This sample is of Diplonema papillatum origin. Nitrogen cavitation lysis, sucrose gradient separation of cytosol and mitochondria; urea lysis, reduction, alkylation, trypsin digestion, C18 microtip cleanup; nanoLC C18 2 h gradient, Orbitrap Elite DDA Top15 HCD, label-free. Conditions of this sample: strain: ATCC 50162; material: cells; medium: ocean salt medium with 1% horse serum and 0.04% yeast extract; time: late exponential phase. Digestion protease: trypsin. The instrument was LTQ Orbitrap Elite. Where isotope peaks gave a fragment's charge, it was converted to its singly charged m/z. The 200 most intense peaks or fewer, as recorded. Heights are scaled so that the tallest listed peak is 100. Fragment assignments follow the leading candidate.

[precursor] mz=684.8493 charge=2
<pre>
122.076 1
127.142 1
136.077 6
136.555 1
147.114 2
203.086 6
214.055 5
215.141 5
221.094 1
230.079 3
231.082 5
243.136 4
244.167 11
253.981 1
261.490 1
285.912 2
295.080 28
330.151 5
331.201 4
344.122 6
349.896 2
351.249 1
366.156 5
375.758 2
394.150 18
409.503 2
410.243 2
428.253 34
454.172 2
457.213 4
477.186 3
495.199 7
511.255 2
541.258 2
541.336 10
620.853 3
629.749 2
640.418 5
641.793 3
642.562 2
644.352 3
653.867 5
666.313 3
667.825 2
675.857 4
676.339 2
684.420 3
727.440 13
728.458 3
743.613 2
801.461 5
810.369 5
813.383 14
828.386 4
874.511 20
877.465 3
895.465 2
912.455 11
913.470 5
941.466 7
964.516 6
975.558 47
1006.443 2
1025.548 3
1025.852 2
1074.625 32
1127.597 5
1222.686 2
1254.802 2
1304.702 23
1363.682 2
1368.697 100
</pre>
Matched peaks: 147.11 -> y1; 244.17 -> y2; 331.20 -> y3; 428.25 -> y4; 541.34 -> y5; 727.44 -> y7; 874.51 -> y8; 975.56 -> y9; 1074.63 -> y10; 295.08 -> b2; 394.15 -> b3; 495.20 -> b4; 410.24 -> y4-H2O; 231.08 -> b2-CH4SO; 330.15 -> b3-CH4SO; 477.19 -> b4-H2O; 366.16 -> a3; 676.34 -> precursor-NH3 2+; 1368.70 -> precursor
First choice: M(ox)M(ox)VTFSVIPSPK
Confidence: 99%
Theoretical neutral mass: 1367.6829 Da | Mass error: +0.8 ppm | Backbone bonds with an ion: 9 of 11 | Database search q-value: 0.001 | Protein: Tubulin beta chain (Btub, D9YM19) | Neutral mass: 1367.684 Da | Order not fixed by the main ion series: S6-V7